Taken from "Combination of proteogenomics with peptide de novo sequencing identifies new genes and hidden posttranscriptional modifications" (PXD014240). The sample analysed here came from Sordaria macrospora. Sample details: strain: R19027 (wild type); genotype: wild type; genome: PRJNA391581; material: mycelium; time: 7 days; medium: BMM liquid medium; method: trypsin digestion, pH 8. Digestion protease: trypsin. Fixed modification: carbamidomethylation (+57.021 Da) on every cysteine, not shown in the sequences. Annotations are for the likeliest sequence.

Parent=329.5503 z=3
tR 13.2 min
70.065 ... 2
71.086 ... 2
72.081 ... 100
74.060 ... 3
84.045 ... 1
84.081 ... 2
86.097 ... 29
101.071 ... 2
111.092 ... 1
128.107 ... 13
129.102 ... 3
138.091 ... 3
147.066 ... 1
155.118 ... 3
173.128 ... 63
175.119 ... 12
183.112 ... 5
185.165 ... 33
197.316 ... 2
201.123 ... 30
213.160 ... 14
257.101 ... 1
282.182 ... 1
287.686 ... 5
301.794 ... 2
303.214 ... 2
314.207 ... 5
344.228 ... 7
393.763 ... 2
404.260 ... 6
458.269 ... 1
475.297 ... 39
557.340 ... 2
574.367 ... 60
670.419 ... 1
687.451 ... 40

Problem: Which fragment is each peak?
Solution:
* 175.119 = y(1)
* 303.214 = y(2)
* 404.260 = y(3)
* 475.297 = y(4)
* 574.367 = y(5)
* 287.686 = y(5)^2
* 687.451 = y(6)
* 344.228 = y(6)^2
* 393.763 = y(7)^2
* 201.123 = b(2)
* 458.269 = y(4)-NH3
* 557.340 = y(5)-NH3
* 670.419 = y(6)-NH3
* 183.112 = b(2)-H2O
* 282.182 = b(3)-H2O
* 173.128 = a(2)
* 185.165 = internal-VI-CO
* 213.160 = internal-VI
* 314.207 = internal-TVI
* 72.081 = V immonium
* 74.060 = T immonium
* 84.081 = K-NH3 immonium
* 86.097 = L/I immonium

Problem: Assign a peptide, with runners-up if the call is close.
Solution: {"VTVIVATKR": "99%"}